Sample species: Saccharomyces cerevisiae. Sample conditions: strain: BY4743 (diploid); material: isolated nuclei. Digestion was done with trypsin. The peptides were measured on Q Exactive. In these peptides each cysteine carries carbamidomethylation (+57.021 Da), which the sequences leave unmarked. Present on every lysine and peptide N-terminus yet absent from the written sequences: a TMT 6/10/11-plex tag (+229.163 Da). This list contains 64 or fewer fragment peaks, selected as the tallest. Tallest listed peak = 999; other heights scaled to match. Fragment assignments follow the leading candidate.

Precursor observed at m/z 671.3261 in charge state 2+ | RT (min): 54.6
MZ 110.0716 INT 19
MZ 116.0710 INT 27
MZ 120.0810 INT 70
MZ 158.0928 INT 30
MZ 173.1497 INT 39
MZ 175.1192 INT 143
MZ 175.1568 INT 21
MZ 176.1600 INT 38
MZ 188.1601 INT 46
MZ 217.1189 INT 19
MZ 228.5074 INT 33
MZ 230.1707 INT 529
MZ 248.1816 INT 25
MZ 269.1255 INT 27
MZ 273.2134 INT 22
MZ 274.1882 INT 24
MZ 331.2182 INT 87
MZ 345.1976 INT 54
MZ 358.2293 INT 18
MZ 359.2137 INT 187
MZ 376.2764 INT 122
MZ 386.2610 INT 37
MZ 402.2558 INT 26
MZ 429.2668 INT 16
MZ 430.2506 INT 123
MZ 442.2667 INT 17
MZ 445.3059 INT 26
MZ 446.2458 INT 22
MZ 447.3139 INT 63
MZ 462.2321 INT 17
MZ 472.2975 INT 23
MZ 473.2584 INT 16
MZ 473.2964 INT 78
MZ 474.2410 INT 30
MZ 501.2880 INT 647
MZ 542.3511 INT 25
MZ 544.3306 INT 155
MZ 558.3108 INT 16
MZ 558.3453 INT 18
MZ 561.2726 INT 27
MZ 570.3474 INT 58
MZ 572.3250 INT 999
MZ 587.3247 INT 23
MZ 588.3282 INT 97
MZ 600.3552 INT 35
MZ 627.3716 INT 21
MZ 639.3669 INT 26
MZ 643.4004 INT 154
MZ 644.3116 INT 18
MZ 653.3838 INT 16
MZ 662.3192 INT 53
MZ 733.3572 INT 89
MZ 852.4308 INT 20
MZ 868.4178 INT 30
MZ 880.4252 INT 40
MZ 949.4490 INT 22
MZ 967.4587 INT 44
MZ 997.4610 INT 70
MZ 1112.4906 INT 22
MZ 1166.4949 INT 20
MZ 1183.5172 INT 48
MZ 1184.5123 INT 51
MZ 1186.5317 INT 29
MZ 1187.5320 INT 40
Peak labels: 175.1192 (y1), 462.2321 (y4), 868.4178 (y8), 997.4610 (y9), 345.1976 (b1), 474.2410 (b2), 561.2726 (b3), 662.3192 (b4), 733.3572 (b5), 880.4252 (b6), 967.4587 (b7), 158.0928 (y1-NH3), 644.3116 (b4-H2O), 949.4490 (b7-H2O), 446.2458 (a2), 852.4308 (a6), 120.0810 (imm(F)), 230.1707 (intact tag)
Likeliest peptide: DESTAFSAER (confidence 99%)
Modified residues: only the fixed ones
Monoisotopic mass: 1340.6411 Da
Mass error: -2.6 ppm
Cleavages seen: 8 of 9
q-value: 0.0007
Species: Saccharomyces cerevisiae
Neutral mass: 1340.638 Da